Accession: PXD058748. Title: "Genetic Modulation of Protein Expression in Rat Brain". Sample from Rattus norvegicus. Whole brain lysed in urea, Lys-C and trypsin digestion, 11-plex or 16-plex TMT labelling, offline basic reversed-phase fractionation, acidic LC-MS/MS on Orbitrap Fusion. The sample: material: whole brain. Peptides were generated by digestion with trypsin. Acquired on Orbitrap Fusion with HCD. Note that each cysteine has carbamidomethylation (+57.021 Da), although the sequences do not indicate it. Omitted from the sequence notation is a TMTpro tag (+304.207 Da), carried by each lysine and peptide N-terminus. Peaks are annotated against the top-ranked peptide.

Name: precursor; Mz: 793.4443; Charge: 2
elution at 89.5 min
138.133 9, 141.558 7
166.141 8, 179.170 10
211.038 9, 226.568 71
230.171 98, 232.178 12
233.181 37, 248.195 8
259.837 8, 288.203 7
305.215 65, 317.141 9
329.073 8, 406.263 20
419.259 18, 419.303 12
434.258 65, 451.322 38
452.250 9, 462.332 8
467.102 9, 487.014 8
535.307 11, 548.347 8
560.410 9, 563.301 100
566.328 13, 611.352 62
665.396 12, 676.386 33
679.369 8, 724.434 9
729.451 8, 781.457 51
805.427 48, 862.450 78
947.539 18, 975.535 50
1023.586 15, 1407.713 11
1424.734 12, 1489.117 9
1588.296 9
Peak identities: b2+ = 563.301, b5+ = 862.450, intact tag = 305.215, b1+ = 434.258, y2+ = 611.352, y4+ = 781.457, b6+ = 975.535, b4+ = 805.427, y1+ = 451.322, b3+ = 676.386, a1+ = 406.263, a6+ = 947.539, y6+ = 1023.586, a2+ = 535.307, y3+ = 724.434
Possible sequences:
  EELEGICK, probability 99%
Mods: only the fixed ones
Monoisotopic mass: 1584.8678 Da
Precursor error: +3.9 ppm
Share of listed intensity explained: 59%
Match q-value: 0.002
Protein: Spliceosome associated factor 3, U4/U6 recycling protein (Sart3, D3ZAS8)
Residues: 831-838
Organism: Rattus norvegicus
Residues the ladder does not order: none